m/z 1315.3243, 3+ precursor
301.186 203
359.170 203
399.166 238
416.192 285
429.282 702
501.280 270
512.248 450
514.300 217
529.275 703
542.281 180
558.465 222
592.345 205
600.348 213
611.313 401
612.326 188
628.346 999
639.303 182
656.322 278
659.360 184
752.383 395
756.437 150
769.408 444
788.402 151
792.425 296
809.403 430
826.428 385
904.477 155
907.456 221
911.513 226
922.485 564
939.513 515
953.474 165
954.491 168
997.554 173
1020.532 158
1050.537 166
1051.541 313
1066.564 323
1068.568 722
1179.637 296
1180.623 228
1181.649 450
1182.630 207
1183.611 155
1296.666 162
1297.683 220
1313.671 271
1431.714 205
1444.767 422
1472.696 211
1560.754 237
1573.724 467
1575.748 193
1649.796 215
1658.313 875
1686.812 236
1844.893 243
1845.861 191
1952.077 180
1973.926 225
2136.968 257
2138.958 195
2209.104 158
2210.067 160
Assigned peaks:
429.282 y4
592.345 y5
792.425 y7
907.456 y8
1020.532 y9
1183.611 y10
1472.696 y12
1573.724 y13
1686.812 y14
1844.893 y16
1973.926 y17
2136.968 y18
1658.313 y29++
359.170 b3
416.192 b4
529.275 b5
628.346 b6
1180.623 b11
1649.796 y29-NH3++
399.166 b4-NH3
512.248 b5-NH3
611.313 b6-NH3
501.280 a5
600.348 a6
514.300 internal-PFGLV
Sequences that fit:
- NPFGLVPVLENSQGQLIYESAITC[+57.0215]EYLDEAYPGKK via the M+1 peak (confidence 0.90)
Mods: carbamidomethylation on C24; Formula: C178H272N42O57S; Calculated mass: 3941.9397 Da; Matched intensity: 45%; Species: Homo sapiens; Observed mass: 3942.951 Da (M+1 peak)

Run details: organism=Homo sapiens. Sample details: strain: NB4; material: cells; medium: RPMI-1640; method: label-free nanoLC-MS/MS, Q Exactive, Top10 HCD. The digesting enzyme was trypsin. How were the ions fragmented? By HCD.